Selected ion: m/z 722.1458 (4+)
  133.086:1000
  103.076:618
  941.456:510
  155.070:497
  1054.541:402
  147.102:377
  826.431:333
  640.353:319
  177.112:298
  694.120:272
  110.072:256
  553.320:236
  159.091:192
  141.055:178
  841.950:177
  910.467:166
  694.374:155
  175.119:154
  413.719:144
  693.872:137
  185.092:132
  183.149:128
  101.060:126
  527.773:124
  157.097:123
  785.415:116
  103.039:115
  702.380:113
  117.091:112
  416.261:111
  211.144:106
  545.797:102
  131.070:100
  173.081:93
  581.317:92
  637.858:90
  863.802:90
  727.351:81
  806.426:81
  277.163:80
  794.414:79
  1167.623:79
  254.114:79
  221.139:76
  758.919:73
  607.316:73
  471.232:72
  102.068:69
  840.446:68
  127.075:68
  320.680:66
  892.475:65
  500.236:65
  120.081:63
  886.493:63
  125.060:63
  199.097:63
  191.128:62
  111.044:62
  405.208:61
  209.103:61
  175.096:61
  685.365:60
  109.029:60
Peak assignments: 175.12 y1; 416.26 y3; 553.32 y4; 277.16 y4²⁺; 640.35 y5; 320.68 y5²⁺; 826.43 y6; 413.72 y6²⁺; 941.46 y7; 471.23 y7²⁺; 1054.54 y8; 527.77 y8²⁺; 1167.62 y9; 685.37 y11²⁺; 806.43 y13²⁺; 841.95 y14²⁺; 910.47 y15²⁺; 607.32 y15³⁺; 892.48 y23³⁺; 693.87 y24⁴⁺; 211.14 b2; 727.35 b7; 840.45 b8; 637.86 b12²⁺; 758.92 b14²⁺; 405.21 y6-NH3²⁺; 183.15 a2; 157.10 internal-PS-CO; 185.09 internal-PS; 209.10 internal-HA; 500.24 internal-PSSLD; 110.07 H immonium; 159.09 W immonium; 694.12 y24⁴⁺+i; 694.37 y24⁴⁺+2i
Leading candidate: IPSSLDNLLLHAIETTIIDWSHQIR, probability 99%
Modified residues: none | Formula: C130H209N35O39 | Precursor error: +3.3 ppm | Cleavages seen: 16 of 24 | Protein: Dynein axonemal heavy chain 17 (DNAH17, Q9UFH2)

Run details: Source species: Homo sapiens. Part of the Human Proteome Project chromosome-centric effort to find missing proteins in ejaculated human spermatozoa. Sperm proteins were fractionated and analysed by shotgun LC-MS/MS, with candidate missing proteins validated by targeted LC-SRM and antibody-based methods. Protein cleavage by trypsin. Dissociation method: HCD.